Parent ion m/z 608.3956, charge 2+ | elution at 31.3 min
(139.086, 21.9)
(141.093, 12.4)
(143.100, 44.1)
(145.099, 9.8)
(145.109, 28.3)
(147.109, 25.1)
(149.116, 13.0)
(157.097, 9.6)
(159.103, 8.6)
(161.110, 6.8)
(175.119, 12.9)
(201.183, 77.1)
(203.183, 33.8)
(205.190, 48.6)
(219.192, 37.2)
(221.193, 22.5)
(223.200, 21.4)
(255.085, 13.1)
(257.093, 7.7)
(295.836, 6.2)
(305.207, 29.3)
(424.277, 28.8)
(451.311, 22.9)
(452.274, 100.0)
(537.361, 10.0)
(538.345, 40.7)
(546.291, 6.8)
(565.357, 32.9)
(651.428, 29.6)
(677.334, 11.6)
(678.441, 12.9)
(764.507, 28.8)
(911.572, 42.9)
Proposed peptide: (itraq8)-FIIILHR [90%]
PTMs: an iTRAQ 8-plex tag on the N-terminus
Elemental formula: C52[13C]7H98N15[15N]O11
Monoisotopic mass: 1214.7806 Da
Precursor error: -3.3 ppm
Bond coverage: 4 of 6
Protein match: AMP-activated protein kinase gamma-2b (A0A515J4J3)
Position in protein: 295-301
Precursor neutral mass: 1214.777 Da
Peak identities: 175.119 y_1 | 305.207 cleaved tag | 424.277 a_1 | 452.274 b_1 | 537.361 a_2 | 538.345 y_4 | 565.357 b_2 | 651.428 y_5 | 678.441 b_3 | 764.507 y_6

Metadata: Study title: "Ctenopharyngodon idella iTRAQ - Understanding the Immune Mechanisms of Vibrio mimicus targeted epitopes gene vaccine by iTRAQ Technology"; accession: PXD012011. Biological source: Ctenopharyngodon idella. The digest was prepared with trypsin. Spectrometer: Q Exactive.